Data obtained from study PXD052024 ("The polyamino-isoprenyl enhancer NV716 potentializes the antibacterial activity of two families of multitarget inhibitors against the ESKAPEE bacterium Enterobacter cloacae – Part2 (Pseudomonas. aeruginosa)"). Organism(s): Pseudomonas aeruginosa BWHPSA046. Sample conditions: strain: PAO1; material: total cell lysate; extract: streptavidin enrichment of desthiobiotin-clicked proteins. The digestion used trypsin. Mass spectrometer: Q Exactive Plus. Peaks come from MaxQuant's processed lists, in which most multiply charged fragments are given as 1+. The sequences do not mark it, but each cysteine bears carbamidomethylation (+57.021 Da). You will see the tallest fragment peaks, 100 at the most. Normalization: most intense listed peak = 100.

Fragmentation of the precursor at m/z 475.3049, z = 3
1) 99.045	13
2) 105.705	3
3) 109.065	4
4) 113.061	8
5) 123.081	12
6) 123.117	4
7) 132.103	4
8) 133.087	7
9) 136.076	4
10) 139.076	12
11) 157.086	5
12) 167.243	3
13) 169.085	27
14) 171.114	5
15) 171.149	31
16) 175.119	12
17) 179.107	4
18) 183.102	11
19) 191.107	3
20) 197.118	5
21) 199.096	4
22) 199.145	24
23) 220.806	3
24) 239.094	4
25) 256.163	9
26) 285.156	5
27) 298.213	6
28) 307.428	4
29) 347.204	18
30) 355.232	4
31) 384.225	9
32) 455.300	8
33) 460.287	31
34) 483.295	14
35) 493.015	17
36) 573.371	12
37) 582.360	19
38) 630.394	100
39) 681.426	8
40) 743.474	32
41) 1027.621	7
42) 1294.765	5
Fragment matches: 175.119 (y1 +R), 347.204 (y3 +TA), 460.287 (y4 +L), 573.371 (y5 +L), 630.394 (y6 +G), 743.474 (y7 +I), 1027.621 (y11), 199.145 (b2 +VV), 298.213 (b3 +V), 582.360 (b7), 681.426 (b8 +V), 171.149 (a2), 171.114 (internal-IG), 256.163 (internal-VVG), 285.156 (internal-VGAG), 355.232 (internal-VVVG)
Candidate: VVVVGAGVIGLLTAR (99%)
Mods: none; Chemical formula: C65H118N18O17; Theoretical neutral mass: 1422.8922 Da; Error: +0.4 ppm; Explained intensity: 62%; Protein's organism: Pseudomonas aeruginosa; Observed mass: 1422.893 Da